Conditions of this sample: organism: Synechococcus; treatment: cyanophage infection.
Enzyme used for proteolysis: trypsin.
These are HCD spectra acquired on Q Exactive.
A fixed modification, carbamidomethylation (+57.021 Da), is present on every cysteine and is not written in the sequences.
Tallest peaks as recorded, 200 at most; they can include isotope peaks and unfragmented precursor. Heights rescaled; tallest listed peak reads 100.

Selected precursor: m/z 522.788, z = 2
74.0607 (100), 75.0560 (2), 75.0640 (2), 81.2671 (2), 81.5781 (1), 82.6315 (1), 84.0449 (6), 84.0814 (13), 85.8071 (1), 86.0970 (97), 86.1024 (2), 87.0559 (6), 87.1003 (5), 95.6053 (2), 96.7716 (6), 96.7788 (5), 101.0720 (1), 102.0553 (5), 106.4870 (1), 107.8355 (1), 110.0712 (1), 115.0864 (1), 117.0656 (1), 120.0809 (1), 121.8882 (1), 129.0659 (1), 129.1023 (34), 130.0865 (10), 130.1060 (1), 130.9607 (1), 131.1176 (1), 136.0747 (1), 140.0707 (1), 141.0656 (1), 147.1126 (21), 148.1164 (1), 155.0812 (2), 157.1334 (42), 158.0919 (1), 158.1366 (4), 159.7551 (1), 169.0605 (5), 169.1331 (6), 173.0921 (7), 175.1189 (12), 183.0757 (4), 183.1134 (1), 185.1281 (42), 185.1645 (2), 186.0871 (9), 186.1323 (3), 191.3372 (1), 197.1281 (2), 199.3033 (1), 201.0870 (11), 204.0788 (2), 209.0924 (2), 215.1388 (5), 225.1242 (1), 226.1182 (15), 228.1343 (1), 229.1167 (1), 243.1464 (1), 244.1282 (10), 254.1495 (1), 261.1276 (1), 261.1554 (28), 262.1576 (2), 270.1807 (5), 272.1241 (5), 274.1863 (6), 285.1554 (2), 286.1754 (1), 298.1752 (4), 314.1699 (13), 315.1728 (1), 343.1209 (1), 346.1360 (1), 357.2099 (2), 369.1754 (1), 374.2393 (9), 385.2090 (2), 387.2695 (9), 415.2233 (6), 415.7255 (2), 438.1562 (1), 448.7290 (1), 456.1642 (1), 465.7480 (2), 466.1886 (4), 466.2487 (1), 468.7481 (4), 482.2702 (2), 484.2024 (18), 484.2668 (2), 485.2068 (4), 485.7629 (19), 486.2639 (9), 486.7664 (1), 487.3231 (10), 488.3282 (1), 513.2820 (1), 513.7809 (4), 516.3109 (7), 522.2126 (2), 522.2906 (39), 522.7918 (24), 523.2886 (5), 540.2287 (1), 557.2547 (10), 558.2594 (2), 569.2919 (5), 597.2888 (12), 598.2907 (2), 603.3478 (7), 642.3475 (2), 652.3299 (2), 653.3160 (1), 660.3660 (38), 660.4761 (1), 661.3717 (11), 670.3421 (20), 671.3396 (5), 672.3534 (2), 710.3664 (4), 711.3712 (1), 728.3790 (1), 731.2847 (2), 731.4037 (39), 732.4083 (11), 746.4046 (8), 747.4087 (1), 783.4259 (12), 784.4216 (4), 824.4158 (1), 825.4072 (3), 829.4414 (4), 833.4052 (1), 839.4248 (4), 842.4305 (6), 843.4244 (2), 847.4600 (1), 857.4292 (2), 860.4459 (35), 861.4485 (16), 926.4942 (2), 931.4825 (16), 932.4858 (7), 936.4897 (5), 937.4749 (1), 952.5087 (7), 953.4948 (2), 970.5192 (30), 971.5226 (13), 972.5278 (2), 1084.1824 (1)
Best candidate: LAEAGSEIVR
Probability correct: 99%
Modifications: none
Calculated mass: 1043.5611 Da
Intensity explained: 39%
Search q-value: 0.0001
Ions assigned:
immonium E-H2O: 84.0449
immonium L/I: 86.0970
immonium L/I M+1: 87.1003
immonium E: 102.0553
a2: 157.1334
y1-NH3: 158.0919
a2 M+1: 158.1366
y1: 175.1189
b2: 185.1281
b2 M+1: 186.1323
int. AEA: 272.1241
y2: 274.1863
a3: 286.1754
b3: 314.1699
b3 M+1: 315.1728
a4: 357.2099
b4: 385.2090
y3: 387.2695
precursor-H2O++: 513.7809
y4: 516.3109
y5: 603.3478
y6: 660.3660
y6 M+1: 661.3717
y7: 731.4037
y7 M+1: 732.4083
y8-H2O: 842.4305
y8: 860.4459
y8 M+1: 861.4485
y9: 931.4825
y9 M+1: 932.4858